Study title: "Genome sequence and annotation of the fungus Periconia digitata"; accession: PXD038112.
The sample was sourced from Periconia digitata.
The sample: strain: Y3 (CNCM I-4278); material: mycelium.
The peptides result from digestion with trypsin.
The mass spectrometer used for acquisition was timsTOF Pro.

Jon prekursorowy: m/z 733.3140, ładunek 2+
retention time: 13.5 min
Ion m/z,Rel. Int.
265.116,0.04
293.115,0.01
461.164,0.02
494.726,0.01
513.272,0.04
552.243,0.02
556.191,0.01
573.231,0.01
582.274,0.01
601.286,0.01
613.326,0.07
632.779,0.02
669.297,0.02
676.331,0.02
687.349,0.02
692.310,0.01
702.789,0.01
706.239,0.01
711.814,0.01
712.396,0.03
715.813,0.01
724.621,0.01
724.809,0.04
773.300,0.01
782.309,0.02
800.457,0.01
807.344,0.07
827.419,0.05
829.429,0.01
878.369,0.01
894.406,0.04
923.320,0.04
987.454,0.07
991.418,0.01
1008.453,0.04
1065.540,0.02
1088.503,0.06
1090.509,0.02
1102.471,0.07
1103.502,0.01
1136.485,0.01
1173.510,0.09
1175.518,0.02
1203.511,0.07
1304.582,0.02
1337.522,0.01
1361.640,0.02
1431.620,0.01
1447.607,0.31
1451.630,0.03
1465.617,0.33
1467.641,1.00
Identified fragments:
613.326  y5
712.396  y6
827.419  y7
987.454  y8
1102.471  y9
1173.510  y10
293.115  b2
461.164  b4-H2O
265.116  a2
724.809  prec-NH3++
1465.617  prec
Possible peptides:
  EYADC[+57.0215]DVDTLHK | 99%
Modified residues: carbamidomethylation on C5 | Chemical formula: C61H92N16O24S | Precursor mass error: -3.9 ppm | Matched intensity: 27% | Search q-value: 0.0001 | Taxon: Periconia digitata | Order taken from the database: E1-Y2, D8-K12